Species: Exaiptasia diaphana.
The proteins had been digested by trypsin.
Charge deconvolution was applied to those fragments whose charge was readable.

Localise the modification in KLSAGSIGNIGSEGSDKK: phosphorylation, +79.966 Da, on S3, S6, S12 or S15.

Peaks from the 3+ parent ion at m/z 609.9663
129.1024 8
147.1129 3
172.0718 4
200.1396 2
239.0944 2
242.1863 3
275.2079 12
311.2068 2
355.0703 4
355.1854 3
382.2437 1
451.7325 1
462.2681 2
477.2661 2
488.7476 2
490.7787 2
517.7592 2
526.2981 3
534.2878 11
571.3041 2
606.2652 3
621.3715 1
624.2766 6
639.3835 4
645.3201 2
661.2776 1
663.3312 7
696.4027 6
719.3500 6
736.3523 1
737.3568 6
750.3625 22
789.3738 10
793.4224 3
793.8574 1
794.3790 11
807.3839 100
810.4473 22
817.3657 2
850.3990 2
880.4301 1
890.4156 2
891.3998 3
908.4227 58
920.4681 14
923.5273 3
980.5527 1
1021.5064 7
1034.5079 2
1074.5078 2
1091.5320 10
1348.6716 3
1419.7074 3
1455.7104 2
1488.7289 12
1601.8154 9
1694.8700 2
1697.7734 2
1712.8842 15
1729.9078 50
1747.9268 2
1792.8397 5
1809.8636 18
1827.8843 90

Result: site S3, KLS(+79.97)AGSIGNIGSEGSDKK. The modification must be on S3, not on S6, to fit y14 at 1348.6716 and y15 at 1419.7074. The evidence from y8 at 807.3839, b9 at 908.4227 and y9 at 920.4681 fits S3 and not S12. With the modification on S3 there is a fit to y8 at 807.3839, b9 at 908.4227 and y9 at 920.4681; with it on S15 there is not.

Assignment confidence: 0.99
Labelled peaks: 147.1129 -> y1 +K, 275.2079 -> y2 +K, 477.2661 -> y4 +SD, 534.2878 -> y5 +G, 663.3312 -> y6 +E, 750.3625 -> y7 +S, 807.3839 -> y8 +G, 920.4681 -> y9 +I, 1034.5079 -> y10 +N, 517.7592 -> y10²⁺, 1091.5320 -> y11 +G, 1348.6716 -> y14 +GSI, 1419.7074 -> y15 +A, 793.8574 -> y16²⁺ +S(+79.97), 850.3990 -> y17²⁺ +L, 242.1863 -> b2 +KL, 624.2766 -> b6, 737.3568 -> b7 +I, 794.3790 -> b8 +G, 908.4227 -> b9 +N, 1021.5064 -> b10 +I, 129.1024 -> y1-H2O, 645.3201 -> y6-H2O, 789.3738 -> y8-H2O, 451.7325 -> y9-H2O²⁺, 1074.5078 -> y11-NH3, 1488.7289 -> y16-H3PO4, 1601.8154 -> y17-H3PO4, 311.2068 -> b3-H3PO4, 382.2437 -> b4-H3PO4, 526.2981 -> b6-H3PO4, 606.2652 -> b6-H2O, 639.3835 -> b7-H3PO4, 719.3500 -> b7-H2O, 696.4027 -> b8-H3PO4, 810.4473 -> b9-H3PO4, 890.4156 -> b9-H2O, 891.3998 -> b9-NH3, 923.5273 -> b10-H3PO4, 462.2681 -> b10-H3PO4²⁺, 980.5527 -> b11-H3PO4, 490.7787 -> b11-H3PO4²⁺, 1455.7104 -> b16-H3PO4, 880.4301 -> a9, 1827.8843 -> precursor, 172.0718 -> int GN